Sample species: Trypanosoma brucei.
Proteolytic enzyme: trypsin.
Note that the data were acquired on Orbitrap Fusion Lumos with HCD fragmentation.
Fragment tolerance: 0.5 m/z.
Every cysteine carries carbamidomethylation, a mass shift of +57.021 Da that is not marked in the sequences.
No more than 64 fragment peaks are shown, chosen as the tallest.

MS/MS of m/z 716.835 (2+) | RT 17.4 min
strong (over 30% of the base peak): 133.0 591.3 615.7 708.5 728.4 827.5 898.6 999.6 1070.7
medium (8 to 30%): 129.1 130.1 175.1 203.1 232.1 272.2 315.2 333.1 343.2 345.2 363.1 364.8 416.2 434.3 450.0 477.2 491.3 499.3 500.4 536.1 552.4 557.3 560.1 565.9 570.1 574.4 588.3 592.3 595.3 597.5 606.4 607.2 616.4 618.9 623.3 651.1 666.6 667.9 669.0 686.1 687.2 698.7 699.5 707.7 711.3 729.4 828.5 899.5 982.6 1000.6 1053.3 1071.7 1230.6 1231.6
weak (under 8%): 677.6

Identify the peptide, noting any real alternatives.
TTCATAVHNQSSR (0.99)

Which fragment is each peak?
- y1 or a2, 175.1
- b2, 203.1
- b3-18, 345.2
- b3, 363.1
- y6^2, 364.8
- b4-18, 416.2
- b4, 434.3
- y8^2, 450.0
- y4, 477.2
- y9^2, 500.4
- y10^2, 536.1
- b6-18, 588.3
- y5, 591.3
- y5 13C, 592.3
- b6, 606.4
- y11^2, 615.7
- y12^2, 666.6
- a7, 677.6
- y6-17, 711.3
- y6, 728.4
- y6 13C, 729.4
- y7, 827.5
- y7 13C, 828.5
- y8, 898.6
- y8 13C, 899.5
- y9, 999.6
- y9 13C, 1000.6
- y10, 1070.7
- y10 13C, 1071.7
- y11, 1230.6
- y11 13C, 1231.6

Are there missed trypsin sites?
No.

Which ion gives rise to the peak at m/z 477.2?
The identity of the m/z 477.2 peak is y4: the last 4 residues (QSSR), charge 1+.

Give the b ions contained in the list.
b2, b3, b4 and b6.